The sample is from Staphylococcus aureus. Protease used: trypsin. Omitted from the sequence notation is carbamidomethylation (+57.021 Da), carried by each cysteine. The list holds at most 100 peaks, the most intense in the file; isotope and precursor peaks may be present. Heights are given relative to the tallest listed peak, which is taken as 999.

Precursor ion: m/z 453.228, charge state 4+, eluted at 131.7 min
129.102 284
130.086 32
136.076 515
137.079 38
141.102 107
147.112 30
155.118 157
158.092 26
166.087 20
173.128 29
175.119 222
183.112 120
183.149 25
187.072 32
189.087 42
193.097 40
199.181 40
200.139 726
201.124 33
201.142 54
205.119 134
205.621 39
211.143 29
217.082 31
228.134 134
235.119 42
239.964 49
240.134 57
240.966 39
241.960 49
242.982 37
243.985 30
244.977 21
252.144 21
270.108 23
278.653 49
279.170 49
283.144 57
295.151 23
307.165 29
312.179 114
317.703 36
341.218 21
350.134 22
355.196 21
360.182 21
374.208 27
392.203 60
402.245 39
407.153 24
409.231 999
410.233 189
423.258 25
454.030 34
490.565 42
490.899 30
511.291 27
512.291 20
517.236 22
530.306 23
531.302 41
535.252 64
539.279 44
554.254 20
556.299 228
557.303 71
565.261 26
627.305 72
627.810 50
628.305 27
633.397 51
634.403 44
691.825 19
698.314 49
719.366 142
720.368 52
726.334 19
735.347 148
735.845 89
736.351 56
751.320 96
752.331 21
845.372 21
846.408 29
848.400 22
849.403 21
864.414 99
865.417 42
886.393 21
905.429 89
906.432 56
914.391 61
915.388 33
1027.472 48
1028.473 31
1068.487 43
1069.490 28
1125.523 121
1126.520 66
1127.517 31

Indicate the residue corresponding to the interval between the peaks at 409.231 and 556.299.
The distance between the peaks is 147.068, which fits the residue mass of phenylalanine (F), 147.068.

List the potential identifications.
NIISEKGYGEYFPHR
Probability: 0.99
Not ruled out: -

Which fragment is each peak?
136.076 is immonium Y; 137.079 is immonium Y isotope; 158.092 is y1-17; 173.128 is internal IS-28; 175.119 is y1; 183.112 is internal IS-18; 187.072 is internal GE; 189.087 is internal SE-28; 200.139 is a2; 201.124 is internal IS; 201.142 is a2 isotope; 205.119 is y3^2+; 205.621 is y3^2+ isotope; 217.082 is internal SE; 228.134 is b2; 235.119 is internal PH; 278.653 is y4^2+; 295.151 is y2-17; 312.179 is y2; 341.218 is b3; 350.134 is internal YGE; 360.182 is y5^2+; 392.203 is y3-17; 407.153 is internal GYGE; 409.231 is y3; 410.233 is y3 isotope; 490.565 is y12^3+; 490.899 is y12^3+ isotope; 539.279 is b5-18; 554.254 is y9-18^2+; 556.299 is y4; 557.303 is y4 isotope; 627.305 is y10^2+; 627.810 is y10^2+ isotope; 691.825 is y11^2+; 719.366 is y5; 720.368 is y5 isotope; 726.334 is y12-18^2+; 735.347 is y12^2+; 735.845 is y12^2+ isotope; 736.351 is y12^2+ 2nd isotope; 848.400 is y6; 849.403 is y6 isotope; 905.429 is y7; 906.432 is y7 isotope; 1068.487 is y8; 1069.490 is y8 isotope; 1125.523 is y9; 1126.520 is y9 isotope; 1127.517 is y9 2nd isotope

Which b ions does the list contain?
b2 and b3.

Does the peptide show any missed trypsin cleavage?
1, namely after K6.

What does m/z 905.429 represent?
m/z 905.429 is identified as y7, representing the last 7 residues (GEYFPHR), charge 1+.

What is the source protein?
Uncharacterized peptidase SAV1708 (SAV1708, Q99TF5), residues 273 to 287.